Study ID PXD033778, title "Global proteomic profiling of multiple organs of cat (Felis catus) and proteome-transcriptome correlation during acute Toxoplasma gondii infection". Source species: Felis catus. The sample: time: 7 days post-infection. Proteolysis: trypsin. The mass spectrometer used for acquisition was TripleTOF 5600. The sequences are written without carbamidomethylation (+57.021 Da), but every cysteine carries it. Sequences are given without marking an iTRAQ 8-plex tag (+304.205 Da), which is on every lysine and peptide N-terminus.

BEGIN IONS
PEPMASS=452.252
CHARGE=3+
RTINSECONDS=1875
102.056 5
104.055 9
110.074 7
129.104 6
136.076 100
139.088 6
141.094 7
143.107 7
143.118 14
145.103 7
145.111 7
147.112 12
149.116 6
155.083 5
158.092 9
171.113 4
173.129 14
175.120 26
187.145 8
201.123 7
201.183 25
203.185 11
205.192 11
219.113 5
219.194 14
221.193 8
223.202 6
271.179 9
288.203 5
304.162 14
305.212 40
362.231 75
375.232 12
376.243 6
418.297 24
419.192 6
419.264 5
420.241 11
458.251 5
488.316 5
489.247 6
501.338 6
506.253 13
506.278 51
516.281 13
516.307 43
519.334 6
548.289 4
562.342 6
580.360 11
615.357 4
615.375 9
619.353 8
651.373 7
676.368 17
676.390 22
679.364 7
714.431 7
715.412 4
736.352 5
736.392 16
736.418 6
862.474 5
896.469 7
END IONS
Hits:
1) GPGYGIMSIR (99%)
Elemental formula: C53[13C]7H99N16[15N]O16S
Bonds covered: 9 of 9
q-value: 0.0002
Organism: Felis catus
Order not fixed by the main ion series: none
Matched peaks: 175.120 y1, 288.203 y2, 375.232 y3, 506.278 y4, 619.353 y5, 676.390 y6, 896.469 y8, 362.231 b1, 516.307 b3, 679.364 b4, 736.392 b5, 158.092 y1-NH3, 271.179 y2-NH3, 489.247 y4-NH3, 488.316 a3, 651.373 a4, 143.118 internal GI-CO, 171.113 internal GI, 173.129 internal SI-CO, 201.123 internal SI, 104.055 Imm-M, 136.076 Imm-Y, 305.212 whole tag